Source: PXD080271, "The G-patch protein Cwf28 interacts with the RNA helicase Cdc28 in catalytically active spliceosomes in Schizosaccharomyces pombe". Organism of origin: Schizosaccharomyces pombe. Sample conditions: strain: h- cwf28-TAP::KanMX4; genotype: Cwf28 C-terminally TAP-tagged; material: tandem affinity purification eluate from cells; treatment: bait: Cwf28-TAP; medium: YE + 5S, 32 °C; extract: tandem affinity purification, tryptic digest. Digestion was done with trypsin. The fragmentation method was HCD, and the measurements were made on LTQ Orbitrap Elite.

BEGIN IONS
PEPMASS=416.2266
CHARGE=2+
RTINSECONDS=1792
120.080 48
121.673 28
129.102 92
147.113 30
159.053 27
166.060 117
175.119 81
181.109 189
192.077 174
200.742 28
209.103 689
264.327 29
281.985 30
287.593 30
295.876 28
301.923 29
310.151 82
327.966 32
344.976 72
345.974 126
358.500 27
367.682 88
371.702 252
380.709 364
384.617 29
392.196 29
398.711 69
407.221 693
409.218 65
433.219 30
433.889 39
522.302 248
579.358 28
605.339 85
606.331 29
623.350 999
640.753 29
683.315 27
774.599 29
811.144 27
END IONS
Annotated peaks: [(623.35, "y5"), (407.22, "precursor-H2O++"), (209.10, "b2"), (380.71, "y6++"), (371.70, "y6-H2O++"), (522.30, "y4"), (181.11, "a2"), (605.34, "y5-H2O"), (310.15, "b3"), (175.12, "y1"), (409.22, "y3"), (392.20, "y3-NH3")]
Proposed peptide: AHTLYAR
Confidence: almost certain
Calculated mass: 830.4399 Da | Precursor error: -1.5 ppm | Explained intensity: 73% | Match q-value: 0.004 | Protein match: Pre-mRNA-splicing factor ATP-dependent RNA helicase-like protein cdc28 (cdc28, Q10752) | Organism: Schizosaccharomyces pombe | Precursor neutral mass: 830.439 Da